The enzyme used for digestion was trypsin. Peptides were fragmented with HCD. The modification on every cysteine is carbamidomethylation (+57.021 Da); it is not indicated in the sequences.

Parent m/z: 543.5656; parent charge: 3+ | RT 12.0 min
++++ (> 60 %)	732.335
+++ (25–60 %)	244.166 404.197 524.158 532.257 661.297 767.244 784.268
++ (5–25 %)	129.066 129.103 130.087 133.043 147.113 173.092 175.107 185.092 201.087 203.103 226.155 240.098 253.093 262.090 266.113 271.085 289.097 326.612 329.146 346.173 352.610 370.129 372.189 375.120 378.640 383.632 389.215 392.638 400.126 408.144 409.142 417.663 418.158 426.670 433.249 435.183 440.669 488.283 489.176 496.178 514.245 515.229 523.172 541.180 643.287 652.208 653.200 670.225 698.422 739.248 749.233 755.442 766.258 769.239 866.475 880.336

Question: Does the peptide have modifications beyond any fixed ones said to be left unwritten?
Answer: No, nothing to report.

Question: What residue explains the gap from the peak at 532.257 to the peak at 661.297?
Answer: Observed 129.040, residue mass 129.043, matched to glutamate (E).

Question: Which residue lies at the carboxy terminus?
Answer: Residue: lysine (K).

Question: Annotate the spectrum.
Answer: 147.113 (y1 +K), 244.166 (y2 +P), 404.197 (y3 +C), 532.257 (y4 +Q), 661.297 (y5 +E), 732.335 (y6 +A), 289.097 (b2 +QC), 541.180 (b4 +HD), 670.225 (b5 +E), 784.268 (b6 +N), 392.638 (b6^2), 129.103 (y1-H2O), 130.087 (y1-NH3), 226.155 (y2-H2O), 514.245 (y4-H2O), 515.229 (y4-NH3), 643.287 (y5-H2O), 271.085 (b2-H2O), 408.144 (b3-H2O), 523.172 (b4-H2O), 524.158 (b4-NH3), 262.090 (b4-H2O^2), 653.200 (b5-NH3), 326.612 (b5-H2O^2), 766.258 (b6-H2O), 767.244 (b6-NH3), 383.632 (b6-H2O^2), 440.669 (b7-NH3^2), 173.092 (AE-CO internal), 201.087 (AE internal), 253.093 (HD internal), 329.146 (AEQ internal), 489.176 (AEQC internal), 496.178 (HDEN internal), 133.043 (C(cam) immonium)

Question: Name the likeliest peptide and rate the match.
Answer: QCHDENIAEQCPK
How sure: very strong
Alternative assignments: none in contention

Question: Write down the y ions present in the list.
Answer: y1, y2, y3, y4, y5 and y6.

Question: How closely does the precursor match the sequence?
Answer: Calc. m/z 543.5646, error +1.9 ppm.